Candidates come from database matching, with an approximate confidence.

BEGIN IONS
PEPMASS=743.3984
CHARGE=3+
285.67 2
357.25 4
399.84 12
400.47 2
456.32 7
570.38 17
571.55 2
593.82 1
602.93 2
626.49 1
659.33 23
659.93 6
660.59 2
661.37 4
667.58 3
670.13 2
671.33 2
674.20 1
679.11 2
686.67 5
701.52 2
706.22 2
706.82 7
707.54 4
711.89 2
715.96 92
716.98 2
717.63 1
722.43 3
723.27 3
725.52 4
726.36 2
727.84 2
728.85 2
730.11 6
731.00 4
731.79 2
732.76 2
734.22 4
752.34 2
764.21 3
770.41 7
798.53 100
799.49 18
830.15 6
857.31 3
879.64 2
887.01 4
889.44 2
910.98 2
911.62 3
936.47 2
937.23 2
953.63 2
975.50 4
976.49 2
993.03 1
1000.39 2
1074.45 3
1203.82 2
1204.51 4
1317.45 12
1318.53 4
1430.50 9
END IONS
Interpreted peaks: y7 at 798.53; y7^2 at 399.84; y8 +L at 911.62; y12^2 at 686.67; y13^2 +S at 730.11; y17^2 at 887.01; b3 +NEI at 357.25; b7 at 671.33; b8 +V at 770.41; b9 +S at 857.31; b12 +PSY at 1204.51; b12^2 at 602.93; b13 +I at 1317.45; b13^2 at 659.33; b14 +L at 1430.50; b14^2 at 715.96; b8-H2O at 752.34; y5 or b6 at 570.38; y7 M+1 at 799.49; b13 M+1 at 1318.53
Candidate: NEIVGGTVSPSYILPMPGLQR
Confidence: 0.99
Theoretical neutral mass: 2227.1671 Da
Share of listed intensity explained: 74%
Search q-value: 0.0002

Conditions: The study covers Bathymodiolus thermophilus and Bathymodiolus azoricus. The digest was prepared with trypsin. Low-resolution MS/MS; allow 0.5 m/z on fragment masses.